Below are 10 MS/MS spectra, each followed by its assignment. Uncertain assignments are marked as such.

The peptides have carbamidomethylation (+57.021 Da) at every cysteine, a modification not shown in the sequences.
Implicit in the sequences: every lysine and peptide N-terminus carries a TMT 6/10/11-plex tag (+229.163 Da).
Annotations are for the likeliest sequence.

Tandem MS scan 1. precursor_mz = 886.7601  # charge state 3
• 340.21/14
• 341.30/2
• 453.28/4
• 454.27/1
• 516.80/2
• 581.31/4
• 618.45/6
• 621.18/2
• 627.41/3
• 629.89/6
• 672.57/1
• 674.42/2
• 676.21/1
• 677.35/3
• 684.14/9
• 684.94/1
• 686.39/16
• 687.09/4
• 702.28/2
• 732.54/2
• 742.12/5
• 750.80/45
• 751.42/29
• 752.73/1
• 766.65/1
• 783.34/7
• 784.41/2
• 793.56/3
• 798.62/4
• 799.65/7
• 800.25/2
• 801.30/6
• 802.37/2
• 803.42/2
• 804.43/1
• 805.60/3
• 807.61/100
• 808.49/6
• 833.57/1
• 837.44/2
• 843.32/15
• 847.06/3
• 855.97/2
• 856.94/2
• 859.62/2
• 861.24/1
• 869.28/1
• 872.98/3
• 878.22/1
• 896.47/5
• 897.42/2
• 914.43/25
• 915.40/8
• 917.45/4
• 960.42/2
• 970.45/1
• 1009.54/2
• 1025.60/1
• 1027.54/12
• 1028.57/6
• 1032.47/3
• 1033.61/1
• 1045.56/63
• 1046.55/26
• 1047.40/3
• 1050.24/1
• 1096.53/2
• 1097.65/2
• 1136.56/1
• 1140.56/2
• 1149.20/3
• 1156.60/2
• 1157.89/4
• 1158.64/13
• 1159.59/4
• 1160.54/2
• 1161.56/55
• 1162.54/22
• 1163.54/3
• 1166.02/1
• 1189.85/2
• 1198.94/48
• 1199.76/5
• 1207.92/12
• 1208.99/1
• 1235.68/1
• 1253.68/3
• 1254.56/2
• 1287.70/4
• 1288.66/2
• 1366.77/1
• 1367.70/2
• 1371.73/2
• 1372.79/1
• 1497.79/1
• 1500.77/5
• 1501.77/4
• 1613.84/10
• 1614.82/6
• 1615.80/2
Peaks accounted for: b(10)++ = 686.39, b(11)++ = 750.80, b(12)-H2O++ = 798.62, b(5) = 803.42, b(5) M+1 = 804.43, b(12)++ = 807.61, y(8)-H2O = 843.32, b(13)-H2O++ = 847.06, b(6) = 917.45, y(10)-H2O = 1027.54, y(10)-H2O M+1 = 1028.57, b(7) = 1032.47, b(7) M+1 = 1033.61, y(10) = 1045.56, y(10) M+1 = 1046.55, b(19)-H2O++ = 1149.20, y(11) = 1158.64, y(11) M+1 = 1159.59, b(8) = 1161.56, b(8) M+1 = 1162.54, b(20)-H2O++ = 1198.94, b(20)++ = 1207.92, y(12) = 1287.70, y(12) M+1 = 1288.66, b(10) = 1371.73, b(10) M+1 = 1372.79, b(11) = 1500.77, b(11) M+1 = 1501.77, b(12) = 1613.84, b(12) M+1 = 1614.82
Call: VTEDENDEPIEIPSEDDGTVLL (confidence 0.90)
Mods: only the fixed ones | Theoretical neutral mass: 2657.2646 Da

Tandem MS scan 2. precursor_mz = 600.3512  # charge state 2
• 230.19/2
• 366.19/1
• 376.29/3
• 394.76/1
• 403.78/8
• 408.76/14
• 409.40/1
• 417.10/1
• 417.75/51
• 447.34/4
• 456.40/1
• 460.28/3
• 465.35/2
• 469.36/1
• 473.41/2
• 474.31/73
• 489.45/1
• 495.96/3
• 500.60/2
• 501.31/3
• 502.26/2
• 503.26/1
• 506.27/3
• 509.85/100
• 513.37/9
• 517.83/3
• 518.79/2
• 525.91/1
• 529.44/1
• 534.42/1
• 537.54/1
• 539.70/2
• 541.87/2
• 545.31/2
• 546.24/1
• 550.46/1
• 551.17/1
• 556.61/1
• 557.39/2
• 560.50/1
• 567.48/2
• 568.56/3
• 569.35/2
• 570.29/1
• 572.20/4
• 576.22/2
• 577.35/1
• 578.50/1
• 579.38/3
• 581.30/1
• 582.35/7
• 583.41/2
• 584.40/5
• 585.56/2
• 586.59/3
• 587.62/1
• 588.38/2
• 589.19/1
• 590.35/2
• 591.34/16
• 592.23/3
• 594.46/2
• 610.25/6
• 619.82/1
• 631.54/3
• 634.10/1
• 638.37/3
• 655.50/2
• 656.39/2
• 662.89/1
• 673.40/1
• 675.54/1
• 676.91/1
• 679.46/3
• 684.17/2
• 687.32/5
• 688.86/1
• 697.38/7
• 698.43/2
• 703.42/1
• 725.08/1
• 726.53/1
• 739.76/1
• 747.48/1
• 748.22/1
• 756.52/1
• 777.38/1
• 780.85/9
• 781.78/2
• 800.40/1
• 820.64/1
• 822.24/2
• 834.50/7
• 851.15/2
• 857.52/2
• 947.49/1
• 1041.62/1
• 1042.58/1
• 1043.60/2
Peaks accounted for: b(6)-H2O++ = 408.76, b(6)++ = 417.75, b(7)++ = 474.31, b(8)++ = 509.85, b(3) = 513.37, y(5)-H2O = 572.20, y(5) = 590.35, p-H2O++ = 591.34, b(4) = 610.25, b(5)-H2O = 679.46, y(6) = 687.32, b(5) = 697.38, b(5) M+1 = 698.43, b(6) = 834.50
Call: AVIPSHLAY (confidence 0.99)
Mods: only the fixed ones | Theoretical neutral mass: 1198.6913 Da

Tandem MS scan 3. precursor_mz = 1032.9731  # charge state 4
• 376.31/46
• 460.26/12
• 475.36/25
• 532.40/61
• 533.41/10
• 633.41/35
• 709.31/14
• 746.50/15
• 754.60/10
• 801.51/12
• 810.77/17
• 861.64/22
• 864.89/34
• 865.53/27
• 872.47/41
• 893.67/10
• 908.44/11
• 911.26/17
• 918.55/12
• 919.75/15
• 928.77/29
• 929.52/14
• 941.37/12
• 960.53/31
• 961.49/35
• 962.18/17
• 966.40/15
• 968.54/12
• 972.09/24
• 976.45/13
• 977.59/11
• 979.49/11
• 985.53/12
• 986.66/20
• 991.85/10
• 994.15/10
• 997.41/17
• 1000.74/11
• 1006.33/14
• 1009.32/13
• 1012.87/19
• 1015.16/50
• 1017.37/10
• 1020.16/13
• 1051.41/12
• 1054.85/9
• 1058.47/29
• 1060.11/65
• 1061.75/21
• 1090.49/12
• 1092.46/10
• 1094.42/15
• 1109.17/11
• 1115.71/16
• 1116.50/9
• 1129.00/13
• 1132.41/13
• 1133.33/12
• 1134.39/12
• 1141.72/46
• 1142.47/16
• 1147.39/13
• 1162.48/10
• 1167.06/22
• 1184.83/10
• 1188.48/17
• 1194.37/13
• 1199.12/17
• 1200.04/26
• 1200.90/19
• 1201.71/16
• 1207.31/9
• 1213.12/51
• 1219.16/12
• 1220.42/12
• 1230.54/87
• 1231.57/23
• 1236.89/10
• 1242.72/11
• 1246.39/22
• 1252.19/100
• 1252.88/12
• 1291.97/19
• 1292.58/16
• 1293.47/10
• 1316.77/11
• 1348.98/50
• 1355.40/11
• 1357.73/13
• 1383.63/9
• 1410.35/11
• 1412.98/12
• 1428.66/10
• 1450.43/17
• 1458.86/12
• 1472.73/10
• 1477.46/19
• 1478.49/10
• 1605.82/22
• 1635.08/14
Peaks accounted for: y(1) = 376.31, y(2) = 475.36, y(3) = 532.40, y(3) M+1 = 533.41, y(4) = 633.41, b(4) = 709.31, y(5) = 746.50, y(6) = 861.64, b(14)++ = 864.89, b(5) = 872.47, y(7) = 960.53, b(16)++ = 986.66, b(7) = 1058.47, b(17)++ = 1060.11, b(18)++ = 1141.72, b(19)++ = 1199.12, b(9) = 1230.54, b(9) M+1 = 1231.57, y(19)++ = 1236.89, b(20)++ = 1291.97, b(21)++ = 1348.98, b(11) = 1428.66, y(23)++ = 1450.43
Call: CM(ox)ATYGEGDPTDNAQDFYDWLQETDVDLTGVK (confidence 0.99)
Mods: oxidation on M2 | Theoretical neutral mass: 4127.8658 Da

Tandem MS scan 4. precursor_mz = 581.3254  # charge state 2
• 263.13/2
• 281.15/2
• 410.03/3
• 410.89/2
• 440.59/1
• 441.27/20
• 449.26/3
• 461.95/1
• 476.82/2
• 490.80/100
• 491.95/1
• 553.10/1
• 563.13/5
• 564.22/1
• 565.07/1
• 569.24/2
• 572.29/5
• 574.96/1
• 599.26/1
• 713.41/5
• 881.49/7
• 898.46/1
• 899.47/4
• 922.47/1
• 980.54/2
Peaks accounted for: y(2) = 281.15, b(6)++ = 441.27, y(4) = 449.26, y(5) = 563.13, y(5) M+1 = 564.22, p-H2O++ = 572.29, b(4) = 713.41, b(6) = 881.49, b(7) = 980.54
Call: QLQNPAVY (confidence 0.85)
Mods: only the fixed ones | Theoretical neutral mass: 1160.6393 Da

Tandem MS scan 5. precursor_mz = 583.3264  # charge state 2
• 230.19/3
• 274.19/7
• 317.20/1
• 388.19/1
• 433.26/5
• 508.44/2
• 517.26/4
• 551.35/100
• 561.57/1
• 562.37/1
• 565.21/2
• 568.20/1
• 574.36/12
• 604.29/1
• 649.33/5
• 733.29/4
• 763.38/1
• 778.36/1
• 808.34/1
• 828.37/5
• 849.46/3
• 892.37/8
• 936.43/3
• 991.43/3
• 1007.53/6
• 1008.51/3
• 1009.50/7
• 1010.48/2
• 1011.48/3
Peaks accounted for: b(1) = 317.20, b(2) = 388.19, y(2) = 433.26, b(3) = 517.26, y(3) = 562.37, p-H2O++ = 574.36, b(4) = 604.29, y(4) = 649.33, b(5) = 733.29, y(6) = 849.46
Call: SAESEGK (confidence 0.90)
Mods: only the fixed ones | Theoretical neutral mass: 1164.6392 Da

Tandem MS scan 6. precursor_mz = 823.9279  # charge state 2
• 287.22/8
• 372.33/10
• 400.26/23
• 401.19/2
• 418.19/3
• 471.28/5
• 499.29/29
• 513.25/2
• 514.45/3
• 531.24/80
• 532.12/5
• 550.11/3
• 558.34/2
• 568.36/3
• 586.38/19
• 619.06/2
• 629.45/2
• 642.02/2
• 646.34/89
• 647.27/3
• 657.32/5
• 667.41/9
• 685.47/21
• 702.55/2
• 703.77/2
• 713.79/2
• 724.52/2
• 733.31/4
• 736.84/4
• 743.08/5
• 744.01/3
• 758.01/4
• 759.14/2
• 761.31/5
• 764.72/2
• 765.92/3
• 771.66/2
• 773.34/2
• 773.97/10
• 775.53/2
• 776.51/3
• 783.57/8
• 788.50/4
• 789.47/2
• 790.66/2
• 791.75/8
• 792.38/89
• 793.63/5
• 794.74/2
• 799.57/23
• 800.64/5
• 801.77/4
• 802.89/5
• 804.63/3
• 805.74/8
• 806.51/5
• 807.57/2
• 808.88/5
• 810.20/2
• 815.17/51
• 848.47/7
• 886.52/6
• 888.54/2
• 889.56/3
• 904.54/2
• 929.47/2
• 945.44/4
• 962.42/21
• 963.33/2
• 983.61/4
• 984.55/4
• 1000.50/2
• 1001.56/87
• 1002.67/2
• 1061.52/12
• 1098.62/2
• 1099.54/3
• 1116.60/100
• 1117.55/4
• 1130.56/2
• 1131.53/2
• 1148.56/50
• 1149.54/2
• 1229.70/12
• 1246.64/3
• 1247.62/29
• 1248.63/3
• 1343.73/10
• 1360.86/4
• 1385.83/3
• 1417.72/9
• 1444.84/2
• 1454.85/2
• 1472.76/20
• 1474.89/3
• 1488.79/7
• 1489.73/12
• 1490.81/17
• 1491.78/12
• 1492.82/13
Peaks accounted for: b(1) = 287.22, a(2) = 372.33, b(2) = 400.26, y(3) = 418.19, a(3) = 471.28, b(3) = 499.29, y(4)-H2O = 513.25, y(4) = 531.24, y(4) M+1 = 532.12, a(4) = 558.34, b(4)-H2O = 568.36, b(4) = 586.38, y(5) = 646.34, y(5) M+1 = 647.27, b(5)-H2O = 667.41, b(5) = 685.47, y(6) = 761.31, b(6) = 799.57, b(6) M+1 = 800.64, p-H2O++ = 815.17, y(7) = 848.47, b(7) = 886.52, y(8)-NH3 = 945.44, y(8) = 962.42, y(8) M+1 = 963.33, b(8)-H2O = 983.61, b(8) = 1001.56, b(8) M+1 = 1002.67, y(9) = 1061.52, b(9)-H2O = 1098.62, b(9)-NH3 = 1099.54, b(9) = 1116.60, b(9) M+1 = 1117.55, y(10)-H2O = 1130.56, y(10)-NH3 = 1131.53, y(10) = 1148.56, y(10) M+1 = 1149.54, b(10) = 1229.70, y(11) = 1247.62, y(11) M+1 = 1248.63, b(11) = 1343.73, b(12)-H2O = 1454.85, b(12) = 1472.76
Call: GLVSVNSDDLNER (confidence 0.99)
Mods: only the fixed ones | Theoretical neutral mass: 1645.8474 Da

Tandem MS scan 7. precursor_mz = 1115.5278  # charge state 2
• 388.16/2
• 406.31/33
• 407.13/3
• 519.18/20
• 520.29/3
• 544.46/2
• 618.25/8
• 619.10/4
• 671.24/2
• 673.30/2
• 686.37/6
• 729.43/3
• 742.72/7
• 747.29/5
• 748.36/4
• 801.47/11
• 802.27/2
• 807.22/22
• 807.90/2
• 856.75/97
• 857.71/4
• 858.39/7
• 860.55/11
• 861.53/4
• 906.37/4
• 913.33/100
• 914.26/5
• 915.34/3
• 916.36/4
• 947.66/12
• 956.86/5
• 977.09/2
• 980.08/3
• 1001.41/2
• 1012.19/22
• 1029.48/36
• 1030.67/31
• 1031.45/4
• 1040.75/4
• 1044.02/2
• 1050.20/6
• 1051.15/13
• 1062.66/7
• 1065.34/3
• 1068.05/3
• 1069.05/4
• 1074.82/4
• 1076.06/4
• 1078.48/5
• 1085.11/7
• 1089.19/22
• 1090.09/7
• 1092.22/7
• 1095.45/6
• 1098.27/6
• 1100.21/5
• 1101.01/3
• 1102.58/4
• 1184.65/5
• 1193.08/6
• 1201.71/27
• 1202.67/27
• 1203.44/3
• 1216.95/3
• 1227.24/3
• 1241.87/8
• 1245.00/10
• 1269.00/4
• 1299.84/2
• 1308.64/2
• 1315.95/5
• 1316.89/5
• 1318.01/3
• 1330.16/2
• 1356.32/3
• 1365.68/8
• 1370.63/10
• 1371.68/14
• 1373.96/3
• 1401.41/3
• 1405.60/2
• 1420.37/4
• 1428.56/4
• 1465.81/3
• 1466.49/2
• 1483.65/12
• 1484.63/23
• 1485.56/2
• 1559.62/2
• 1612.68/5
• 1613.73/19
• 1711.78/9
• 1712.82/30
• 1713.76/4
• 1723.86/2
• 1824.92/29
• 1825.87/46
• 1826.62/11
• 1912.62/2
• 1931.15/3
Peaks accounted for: y(4)-H2O = 388.16, y(4) = 406.31, y(4) M+1 = 407.13, y(5) = 519.18, y(5) M+1 = 520.29, y(6) = 618.25, y(6) M+1 = 619.10, y(7)-H2O = 729.43, y(7) = 747.29, b(5) = 801.47, b(5) M+1 = 802.27, b(6) = 858.39, y(8) = 860.55, y(8) M+1 = 861.53, a(8) = 1001.41, b(8) = 1029.48, y(11) = 1201.71, b(11) = 1370.63, b(12)-H2O = 1465.81, b(12) = 1483.65, b(13) = 1612.68, b(14) = 1711.78, b(15) = 1824.92
Call: AIEEEGGNPDEIEVISEGN (confidence 0.99)
Mods: only the fixed ones | Theoretical neutral mass: 2229.0488 Da

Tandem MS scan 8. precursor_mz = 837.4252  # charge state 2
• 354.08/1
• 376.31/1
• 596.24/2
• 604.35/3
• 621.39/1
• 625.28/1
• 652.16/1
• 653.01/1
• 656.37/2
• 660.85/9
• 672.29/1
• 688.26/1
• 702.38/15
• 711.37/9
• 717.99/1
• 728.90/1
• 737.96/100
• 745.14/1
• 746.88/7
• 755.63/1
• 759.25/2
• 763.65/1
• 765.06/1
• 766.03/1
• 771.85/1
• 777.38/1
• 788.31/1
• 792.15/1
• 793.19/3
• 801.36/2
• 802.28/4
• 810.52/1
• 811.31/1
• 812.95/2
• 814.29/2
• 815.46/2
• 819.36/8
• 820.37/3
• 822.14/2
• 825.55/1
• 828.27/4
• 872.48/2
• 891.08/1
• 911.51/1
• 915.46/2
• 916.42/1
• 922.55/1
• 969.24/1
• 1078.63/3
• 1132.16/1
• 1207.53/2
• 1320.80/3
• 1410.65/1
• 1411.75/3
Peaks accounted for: b(5) = 802.28, p-H2O++ = 828.27, b(6) = 915.46, b(6) M+1 = 916.42, b(7) = 1078.63, b(9) = 1320.80
Call: EDNTLLYEITAY (confidence 0.90)
Mods: only the fixed ones | Theoretical neutral mass: 1672.8399 Da

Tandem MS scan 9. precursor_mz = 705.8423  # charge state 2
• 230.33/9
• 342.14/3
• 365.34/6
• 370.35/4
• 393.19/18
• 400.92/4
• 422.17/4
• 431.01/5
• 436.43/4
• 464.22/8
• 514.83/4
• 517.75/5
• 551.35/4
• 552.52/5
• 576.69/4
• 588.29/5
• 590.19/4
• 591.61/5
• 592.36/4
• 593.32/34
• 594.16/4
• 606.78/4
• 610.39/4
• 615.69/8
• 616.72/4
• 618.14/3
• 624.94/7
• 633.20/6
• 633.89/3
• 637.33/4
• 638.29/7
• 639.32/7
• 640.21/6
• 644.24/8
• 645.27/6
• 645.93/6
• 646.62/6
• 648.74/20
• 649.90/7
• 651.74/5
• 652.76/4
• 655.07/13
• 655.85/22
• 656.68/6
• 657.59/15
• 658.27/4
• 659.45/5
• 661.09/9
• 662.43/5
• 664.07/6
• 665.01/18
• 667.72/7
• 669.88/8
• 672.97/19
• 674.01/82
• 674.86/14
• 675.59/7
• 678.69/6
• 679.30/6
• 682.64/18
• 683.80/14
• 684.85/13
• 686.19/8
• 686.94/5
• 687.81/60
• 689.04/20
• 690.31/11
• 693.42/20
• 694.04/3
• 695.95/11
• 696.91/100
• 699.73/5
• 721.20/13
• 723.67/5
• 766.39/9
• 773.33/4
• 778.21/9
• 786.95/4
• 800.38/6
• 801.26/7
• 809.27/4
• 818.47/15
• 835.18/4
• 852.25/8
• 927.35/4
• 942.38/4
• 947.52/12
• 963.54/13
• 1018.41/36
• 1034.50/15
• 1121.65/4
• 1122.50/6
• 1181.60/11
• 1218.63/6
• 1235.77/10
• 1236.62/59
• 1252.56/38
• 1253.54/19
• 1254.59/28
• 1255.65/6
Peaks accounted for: a(1) = 365.34, b(1) = 393.19, b(2) = 464.22, b(3) = 593.32, b(3) M+1 = 594.16, y(6) = 633.20, y(7) = 690.31, a(4) = 693.42, p-H2O++ = 696.91, b(4) = 721.20, b(5) = 778.21, y(8)-H2O = 800.38, y(8) = 818.47, y(9) = 947.52, b(7) = 963.54, y(10) = 1018.41, b(8) = 1034.50, b(9) = 1121.65, b(10)-H2O = 1218.63, b(10) = 1236.62
Call: YAEQGGQASDR (confidence 0.99)
Mods: only the fixed ones | Theoretical neutral mass: 1409.6738 Da

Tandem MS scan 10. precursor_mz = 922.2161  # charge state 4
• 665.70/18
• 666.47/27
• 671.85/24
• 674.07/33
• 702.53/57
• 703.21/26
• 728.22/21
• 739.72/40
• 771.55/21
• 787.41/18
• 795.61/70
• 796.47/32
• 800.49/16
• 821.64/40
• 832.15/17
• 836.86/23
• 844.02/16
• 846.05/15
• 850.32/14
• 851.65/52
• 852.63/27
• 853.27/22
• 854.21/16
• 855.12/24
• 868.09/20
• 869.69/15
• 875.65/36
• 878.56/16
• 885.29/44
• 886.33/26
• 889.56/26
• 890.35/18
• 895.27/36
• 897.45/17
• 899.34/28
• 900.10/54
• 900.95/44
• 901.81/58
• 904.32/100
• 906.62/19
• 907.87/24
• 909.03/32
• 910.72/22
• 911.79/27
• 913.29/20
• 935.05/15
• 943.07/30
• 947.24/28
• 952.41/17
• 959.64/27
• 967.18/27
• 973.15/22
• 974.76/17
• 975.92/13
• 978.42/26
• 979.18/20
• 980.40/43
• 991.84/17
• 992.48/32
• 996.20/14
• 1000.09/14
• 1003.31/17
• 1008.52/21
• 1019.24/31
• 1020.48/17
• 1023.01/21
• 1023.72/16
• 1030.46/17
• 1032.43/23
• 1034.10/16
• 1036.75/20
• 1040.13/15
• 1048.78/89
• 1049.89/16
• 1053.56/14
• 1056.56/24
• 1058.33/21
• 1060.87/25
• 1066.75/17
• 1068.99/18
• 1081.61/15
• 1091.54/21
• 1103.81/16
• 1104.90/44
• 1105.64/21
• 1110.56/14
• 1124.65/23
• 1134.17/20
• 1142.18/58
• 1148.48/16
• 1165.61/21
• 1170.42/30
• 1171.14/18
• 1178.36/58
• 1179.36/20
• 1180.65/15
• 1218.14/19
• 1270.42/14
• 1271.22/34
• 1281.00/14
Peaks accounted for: y(10)++ = 674.07, y(11)++ = 702.53, b(5) = 787.41, y(12)++ = 795.61, b(13)++ = 821.64, b(14)++ = 885.29, y(14)++ = 901.81, b(15)++ = 943.07, b(16)++ = 992.48, y(16)++ = 1023.01, b(8) = 1032.43, y(17)++ = 1104.90, b(18)++ = 1142.18, b(19)++ = 1170.42, y(18)++ = 1178.36, y(20)++ = 1271.22
Call: FSSHVSGTLGQ(deam)FYQDVLWGPLDTADDSKR (confidence 0.75); else FSSHVSGTLGQFYQ(deam)DVLWGPLDTADDSKR (confidence 0.10)
These differ only in where the modification sits.

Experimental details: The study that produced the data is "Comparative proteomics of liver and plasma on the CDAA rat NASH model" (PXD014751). The material is from Rattus norvegicus. Digestion of the proteins employed trypsin. Precursors were fragmented using CID; instrument: Orbitrap Fusion Lumos. MS2 resolution: low (0.5 m/z tolerance).